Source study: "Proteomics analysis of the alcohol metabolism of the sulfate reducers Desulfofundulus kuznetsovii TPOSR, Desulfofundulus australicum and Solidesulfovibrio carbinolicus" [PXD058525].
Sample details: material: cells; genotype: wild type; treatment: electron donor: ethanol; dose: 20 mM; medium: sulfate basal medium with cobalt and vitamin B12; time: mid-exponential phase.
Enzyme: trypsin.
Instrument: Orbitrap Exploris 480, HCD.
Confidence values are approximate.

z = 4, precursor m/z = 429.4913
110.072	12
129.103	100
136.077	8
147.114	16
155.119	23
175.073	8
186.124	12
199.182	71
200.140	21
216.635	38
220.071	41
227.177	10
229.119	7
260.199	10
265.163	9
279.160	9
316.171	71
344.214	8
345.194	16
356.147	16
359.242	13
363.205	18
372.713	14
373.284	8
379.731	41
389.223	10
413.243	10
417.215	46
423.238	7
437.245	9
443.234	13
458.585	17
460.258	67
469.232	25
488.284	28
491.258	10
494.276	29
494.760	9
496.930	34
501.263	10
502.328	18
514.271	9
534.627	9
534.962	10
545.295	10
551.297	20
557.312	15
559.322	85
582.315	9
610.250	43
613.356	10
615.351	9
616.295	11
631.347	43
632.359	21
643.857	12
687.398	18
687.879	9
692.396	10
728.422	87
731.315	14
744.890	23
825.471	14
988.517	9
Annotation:
y3 +LAR	359.242
y4 +E	488.284
y5 +A	559.322
y6(2+) +K	344.214
y7(2+) +A	379.731
y8(2+) +D	437.245
y9 +D	988.517
y9(2+)	494.760
y10(2+) +I	551.297
y11(2+) +K	615.351
y12(2+) +G	643.857
y13(3+) +S	458.585
y14(2+) +D	744.890
y14(3+)	496.930
y15(3+) +I	534.627
b2 +LI	227.177
b15(3+)	514.271
a2	199.182
y15(3+)+i	534.962
ID: LIDSGKIDDAKAELAR
Est. probability: 99%
Mods: none; Elemental formula: C73H127N21O26; Error: +5.8 ppm; Bonds covered: 14 of 15; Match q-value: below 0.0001; Residues whose order the peaks leave open: L14-A15
Probably mixed in: AKYPPPEELIK/3 at m/z 428.91, with y1 147.114, b2 200.140, y2 260.199, b3 363.205, y3 373.284, b4 460.258, y4 502.328, b5 557.312, y6 728.422, y7 825.471